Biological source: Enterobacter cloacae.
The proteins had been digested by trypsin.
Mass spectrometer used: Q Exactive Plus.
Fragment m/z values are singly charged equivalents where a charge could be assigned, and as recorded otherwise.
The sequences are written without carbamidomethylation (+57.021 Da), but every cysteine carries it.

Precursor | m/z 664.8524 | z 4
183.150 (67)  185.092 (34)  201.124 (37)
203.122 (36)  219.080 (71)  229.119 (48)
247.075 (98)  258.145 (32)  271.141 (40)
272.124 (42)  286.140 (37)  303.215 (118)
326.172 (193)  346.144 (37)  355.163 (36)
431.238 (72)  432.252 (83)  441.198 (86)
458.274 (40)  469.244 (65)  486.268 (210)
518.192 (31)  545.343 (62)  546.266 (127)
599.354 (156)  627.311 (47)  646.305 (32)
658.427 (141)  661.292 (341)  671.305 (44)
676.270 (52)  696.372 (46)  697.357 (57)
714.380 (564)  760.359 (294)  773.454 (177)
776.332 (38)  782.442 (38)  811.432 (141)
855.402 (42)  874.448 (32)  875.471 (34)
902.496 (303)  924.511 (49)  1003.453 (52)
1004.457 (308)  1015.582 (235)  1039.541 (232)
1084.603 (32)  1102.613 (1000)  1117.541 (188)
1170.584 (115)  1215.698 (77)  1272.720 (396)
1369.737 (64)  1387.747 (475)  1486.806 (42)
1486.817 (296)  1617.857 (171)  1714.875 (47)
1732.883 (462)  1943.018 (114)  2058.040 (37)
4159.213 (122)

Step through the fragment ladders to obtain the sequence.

The neutral mass of the precursor (m/z 664.8524, 4+) is 2655.380 Da.

Stepping through the y ions from the C-terminus, beginning from water plus a proton (19.018):
y2 303.215: +284.197 = possibly K + R
y4 545.343: +242.128 = possibly E + L/I, or K + N
y5 658.427: +113.084 = L/I
y6 773.454: +115.027 = D
y7 902.496: +129.042 = E
y8 1015.582: +113.086 = L/I
y9 1102.613: +87.031 = S
y10 1215.698: +113.085 = L/I
y11 1272.720: +57.022 = G
y12 1387.747: +115.027 = D
y13 1486.806: +99.059 = V
y14 1617.857: +131.051 = M
y15 1732.883: +115.026 = D
y17 1943.018: +210.135 = possibly L/I + P
y18 2058.040: +115.022 = D
Taking the last y ion from MH+ leaves 598.35 = unidentified residues

The b series is read from the N-terminus and starts from a proton (1.007):
b(n) 486.268: +485.261 = unidentified residues
b(n) 599.354: +113.086 = L/I
b(n) 714.380: +115.026 = D
b(n) 811.432: +97.052 = P
b(n) 924.511: +113.079 = L/I
b(n) 1039.541: +115.030 = D
b(n) 1170.584: +131.043 = M

What the steps support is (485.261 Da)LDPLDMVDGLSLEDL(242.128 Da)(284.197 Da); they leave the rest open. L stands for leucine or isoleucine, which have the same mass.

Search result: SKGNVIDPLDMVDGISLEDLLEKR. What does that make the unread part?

485.261 Da is SKGNV, whose residues add up to 485.260.
242.128 Da is LE, whose residues add up to 242.127.
284.197 Da is KR, whose residues add up to 284.196.
Peptide mass: 2655.379 Da (calculated).

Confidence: secure, 99%
Fragment matches:
mz,ion
201.124,int(IS)
219.080,int(DM-CO)
229.119,int(ID)
247.075,int(DM)
258.145,int(EK)
271.141,int(GNV)
272.124,int(VDG)
286.140,int(DGI)
303.215,y2+
326.172,int(IDP)
346.144,int(DMV)
441.198,int(DPLD)
458.274,a5+
469.244,b5-NH3+
486.268,b5+
545.343,y4+
599.354,b6+
658.427,y5+
671.305,int(PLDMVD)
696.372,b7-H2O+
697.357,b7-NH3+
714.380,b7+
773.454,y6+
811.432,b8+
902.496,y7+
924.511,b9+
1015.582,y8+
1039.541,b10+
1084.603,y9-H2O+
1102.613,y9+
1170.584,b11+
1215.698,y10+
1272.720,y11+
1369.737,y12-H2O+
1387.747,y12+
1486.806,y13+
1617.857,y14+
1714.875,y15-H2O+
1732.883,y15+
1943.018,y17+
2058.040,y18+